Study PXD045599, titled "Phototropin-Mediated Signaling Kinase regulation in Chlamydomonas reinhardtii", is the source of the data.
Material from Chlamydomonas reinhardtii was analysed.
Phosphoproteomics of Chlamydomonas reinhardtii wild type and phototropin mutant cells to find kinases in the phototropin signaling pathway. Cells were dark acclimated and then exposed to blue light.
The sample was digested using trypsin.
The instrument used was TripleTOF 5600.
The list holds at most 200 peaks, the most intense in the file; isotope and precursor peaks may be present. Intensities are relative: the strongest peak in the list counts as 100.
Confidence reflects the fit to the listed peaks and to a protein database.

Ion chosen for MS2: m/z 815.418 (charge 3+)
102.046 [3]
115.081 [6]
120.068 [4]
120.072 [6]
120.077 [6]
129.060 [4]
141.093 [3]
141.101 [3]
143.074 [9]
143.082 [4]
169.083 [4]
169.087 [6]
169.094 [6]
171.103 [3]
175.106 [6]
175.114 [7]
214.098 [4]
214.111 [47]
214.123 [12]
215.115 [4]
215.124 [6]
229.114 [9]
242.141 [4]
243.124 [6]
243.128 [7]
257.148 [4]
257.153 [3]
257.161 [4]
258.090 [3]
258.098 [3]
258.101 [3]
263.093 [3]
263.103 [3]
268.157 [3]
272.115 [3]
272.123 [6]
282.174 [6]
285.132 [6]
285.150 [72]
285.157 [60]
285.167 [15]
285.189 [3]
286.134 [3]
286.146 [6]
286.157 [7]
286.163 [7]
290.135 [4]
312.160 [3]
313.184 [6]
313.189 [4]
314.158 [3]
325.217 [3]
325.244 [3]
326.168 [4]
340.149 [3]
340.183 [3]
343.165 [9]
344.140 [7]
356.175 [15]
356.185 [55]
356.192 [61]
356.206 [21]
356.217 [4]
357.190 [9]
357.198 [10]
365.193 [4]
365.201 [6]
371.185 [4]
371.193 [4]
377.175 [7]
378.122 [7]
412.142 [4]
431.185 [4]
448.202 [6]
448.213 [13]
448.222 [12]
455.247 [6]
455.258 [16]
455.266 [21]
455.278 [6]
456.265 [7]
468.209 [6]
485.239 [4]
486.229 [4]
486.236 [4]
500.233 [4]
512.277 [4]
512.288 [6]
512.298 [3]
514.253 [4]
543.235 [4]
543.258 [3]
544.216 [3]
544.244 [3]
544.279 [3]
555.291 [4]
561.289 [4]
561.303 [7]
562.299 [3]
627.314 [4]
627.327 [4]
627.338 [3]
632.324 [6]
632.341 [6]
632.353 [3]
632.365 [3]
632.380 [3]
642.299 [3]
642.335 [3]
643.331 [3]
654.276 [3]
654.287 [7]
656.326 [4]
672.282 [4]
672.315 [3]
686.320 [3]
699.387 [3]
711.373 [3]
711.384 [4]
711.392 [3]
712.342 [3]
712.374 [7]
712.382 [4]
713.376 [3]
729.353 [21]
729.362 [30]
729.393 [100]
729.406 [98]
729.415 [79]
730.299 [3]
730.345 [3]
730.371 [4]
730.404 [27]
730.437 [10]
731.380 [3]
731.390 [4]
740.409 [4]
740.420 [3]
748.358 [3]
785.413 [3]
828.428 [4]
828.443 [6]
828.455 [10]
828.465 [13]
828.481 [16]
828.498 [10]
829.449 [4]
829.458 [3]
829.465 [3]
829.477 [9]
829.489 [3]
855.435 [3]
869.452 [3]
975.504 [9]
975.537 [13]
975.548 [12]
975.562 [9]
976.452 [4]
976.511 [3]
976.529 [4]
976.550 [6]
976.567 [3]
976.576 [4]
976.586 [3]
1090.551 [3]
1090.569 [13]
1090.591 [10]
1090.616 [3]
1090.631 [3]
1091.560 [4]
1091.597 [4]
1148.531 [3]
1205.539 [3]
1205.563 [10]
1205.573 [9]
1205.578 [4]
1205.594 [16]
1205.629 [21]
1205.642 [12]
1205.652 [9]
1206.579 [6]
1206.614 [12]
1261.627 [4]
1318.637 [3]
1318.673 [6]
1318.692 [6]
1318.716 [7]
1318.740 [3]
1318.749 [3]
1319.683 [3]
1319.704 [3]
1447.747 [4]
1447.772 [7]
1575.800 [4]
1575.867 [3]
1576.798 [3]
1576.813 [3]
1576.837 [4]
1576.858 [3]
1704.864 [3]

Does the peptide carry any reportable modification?
Yes, list carbamylation on the N-terminus.

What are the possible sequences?
#1 (+43.01)-VAAAVGDLEGAELDDFVPALASDR | very likely, 90%

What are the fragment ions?
y3 (377.175), y4 (448.213), y5 (561.303), y6 (632.341), y7 (729.393), y7++ (365.201), y8 (828.455), y9 (975.537), y10 (1090.569), y11 (1205.573), y12 (1318.673), y15 (1575.800), b1 (143.082), b2 (214.123), b3 (285.157), b4 (356.192), b5 (455.258), b6 (512.288), b7 (627.314), b8 (740.409), b9 (869.452), y4-NH3 (431.185), y5-NH3 (544.279), y7-H2O (711.384), y7-NH3 (712.374), a3 (257.161), int. AAAV (313.189), int. AVGD (343.165), int. LEGA (371.193), b5 isotope (456.265), y7-NH3 isotope (713.376), y15 isotope (1576.798), y15 isotope (1576.813)

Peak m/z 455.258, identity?
m/z 455.258 corresponds to b5, i.e. the first 5 residues (VAAAV), charge 1+.